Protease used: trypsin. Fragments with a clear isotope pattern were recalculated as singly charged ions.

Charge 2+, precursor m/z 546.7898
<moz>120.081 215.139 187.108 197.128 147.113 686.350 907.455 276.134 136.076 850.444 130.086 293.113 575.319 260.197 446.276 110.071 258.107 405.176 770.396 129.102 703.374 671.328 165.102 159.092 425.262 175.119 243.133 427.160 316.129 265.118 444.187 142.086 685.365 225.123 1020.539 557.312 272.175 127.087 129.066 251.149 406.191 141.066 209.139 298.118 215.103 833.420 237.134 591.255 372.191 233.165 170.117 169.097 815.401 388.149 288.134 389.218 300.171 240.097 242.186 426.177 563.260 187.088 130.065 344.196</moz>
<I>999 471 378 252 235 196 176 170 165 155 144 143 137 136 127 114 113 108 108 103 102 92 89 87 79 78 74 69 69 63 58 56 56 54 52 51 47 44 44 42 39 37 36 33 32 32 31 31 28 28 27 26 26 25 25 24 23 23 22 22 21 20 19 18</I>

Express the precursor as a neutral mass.
Taking the proton mass 1.00728 off the m/z and then multiplying by 2 gives 1091.565 Da.

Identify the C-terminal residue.
Lysine (K).

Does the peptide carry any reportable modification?
Modifications to report: none.

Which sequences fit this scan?
ELFQEWLK
Posterior probability: 99%

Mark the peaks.
120.08	immonium F
129.10	y1-18
130.09	y1-17
147.11	y1
159.09	immonium W
215.14	a2
225.12	b2-18
240.10	int QE-18
242.19	y2-18
243.13	b2
258.11	int QE
260.20	y2
272.18	int WL-28
276.13	int FQ
288.13	int EW-28
298.12	int EW-18
300.17	int WL
316.13	int EW
372.19	b3-18
389.22	int LFQ
405.18	int FQE
426.18	int QEW-18
444.19	int QEW
446.28	y3
557.31	y4-18
575.32	y4
591.26	int FQEW
685.37	y5-18
686.35	y5-17
703.37	y5
833.42	y6-17
850.44	y6

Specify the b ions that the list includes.
b2.

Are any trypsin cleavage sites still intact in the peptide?
None.

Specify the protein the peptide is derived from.
Barrier-to-autointegration factor-like protein (LOC118273051, A0A2H1WQB1, Spodoptera frugiperda), residues 58 to 65; the same sequence is also encoded elsewhere (other genes: 1).